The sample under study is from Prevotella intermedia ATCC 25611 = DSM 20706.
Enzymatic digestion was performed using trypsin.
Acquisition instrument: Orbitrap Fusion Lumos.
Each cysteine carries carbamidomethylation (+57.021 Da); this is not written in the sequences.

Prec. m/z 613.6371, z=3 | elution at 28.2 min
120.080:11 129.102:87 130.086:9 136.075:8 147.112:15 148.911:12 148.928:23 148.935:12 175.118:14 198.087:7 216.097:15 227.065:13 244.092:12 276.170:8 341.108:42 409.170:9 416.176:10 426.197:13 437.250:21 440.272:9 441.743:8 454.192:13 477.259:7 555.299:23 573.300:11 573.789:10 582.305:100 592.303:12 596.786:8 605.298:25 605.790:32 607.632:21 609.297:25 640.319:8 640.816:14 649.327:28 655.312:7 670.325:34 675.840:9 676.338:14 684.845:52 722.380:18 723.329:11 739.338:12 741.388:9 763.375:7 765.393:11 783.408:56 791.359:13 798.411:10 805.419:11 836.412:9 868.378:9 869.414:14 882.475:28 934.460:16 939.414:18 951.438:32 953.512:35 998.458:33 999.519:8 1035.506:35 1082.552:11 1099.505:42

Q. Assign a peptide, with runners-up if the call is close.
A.
* QDNLANTEAVLDDRHK (firm)

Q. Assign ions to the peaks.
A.
- y1-H2O, 129.102
- y1-NH3, 130.086
- y1, 147.112
- a2, 216.097
- b2-NH3, 227.065
- b2, 244.092
- b3-NH3, 341.108
- int. ANTE, 416.176
- y3, 440.272
- y7 2+, 441.743
- b4-NH3, 454.192
- y8 2+, 477.259
- y4, 555.299
- y10 2+, 592.303
- precursor-H2O 3+, 607.632
- y11-H2O 2+, 640.319
- y11-NH3 2+, 640.816
- y11 2+, 649.327
- y5, 670.325
- y12-H2O 2+, 675.840
- y12-NH3 2+, 676.338
- y12 2+, 684.845
- b7-H2O, 739.338
- y13 2+, 741.388
- y6-H2O, 765.393
- y6, 783.408
- y14 2+, 798.411
- b8-H2O, 868.378
- y7, 882.475
- b9-H2O, 939.414
- y8, 953.512
- y9, 1082.552

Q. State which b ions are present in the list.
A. b2.

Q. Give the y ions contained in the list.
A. y1, y3, y4, y5, y6, y7, y8, y9, y10, y11, y12, y13 and y14.